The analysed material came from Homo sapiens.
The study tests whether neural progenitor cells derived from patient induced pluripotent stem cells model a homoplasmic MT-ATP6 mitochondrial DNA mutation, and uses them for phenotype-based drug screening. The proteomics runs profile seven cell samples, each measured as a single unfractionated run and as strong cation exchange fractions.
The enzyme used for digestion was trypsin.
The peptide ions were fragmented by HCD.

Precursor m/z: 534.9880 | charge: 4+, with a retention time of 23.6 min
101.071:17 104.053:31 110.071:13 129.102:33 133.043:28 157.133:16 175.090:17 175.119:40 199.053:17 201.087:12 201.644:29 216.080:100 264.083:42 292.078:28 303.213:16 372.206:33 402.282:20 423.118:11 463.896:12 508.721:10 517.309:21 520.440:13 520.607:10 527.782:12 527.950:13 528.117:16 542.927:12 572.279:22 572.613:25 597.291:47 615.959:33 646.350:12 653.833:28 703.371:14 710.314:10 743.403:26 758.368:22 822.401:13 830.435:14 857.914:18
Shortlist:
1. C[Carbamidomethyl]MMAQYNRHDSPEDVKR, near certain
Molecular formula: C86H137N29O29S3
Calculated mass: 2135.9299 Da
Precursor mass error: -3.3 ppm
Share of listed intensity explained: 57%
Protein's organism: Homo sapiens
Interpreted peaks:
101.071 17 Imm-Q
104.053 31 Imm-M
110.071 13 Imm-H
129.102 33 ?
133.043 28 a1
157.133 16 ?
175.090 17 ?
175.119 40 y1
199.053 17 ?
201.087 12 ?
201.644 29 y3++
216.080 100 ?
264.083 42 a2
292.078 28 b2
303.213 16 y2
372.206 33 y6++
402.282 20 y3
423.118 11 b3
463.896 12 ?
508.721 10 ?
517.309 21 y4
520.440 13 ?
520.607 10 ?
527.782 12 ?
527.950 13 ?
528.117 16 ?
542.927 12 ?
572.279 22 y14+++
572.613 25 y14+++ isotope
597.291 47 ?
615.959 33 y15+++
646.350 12 y5
653.833 28 ?
703.371 14 ?
710.314 10 ?
743.403 26 y6
758.368 22 y12++
822.401 13 y13++
830.435 14 y7
857.914 18 y14++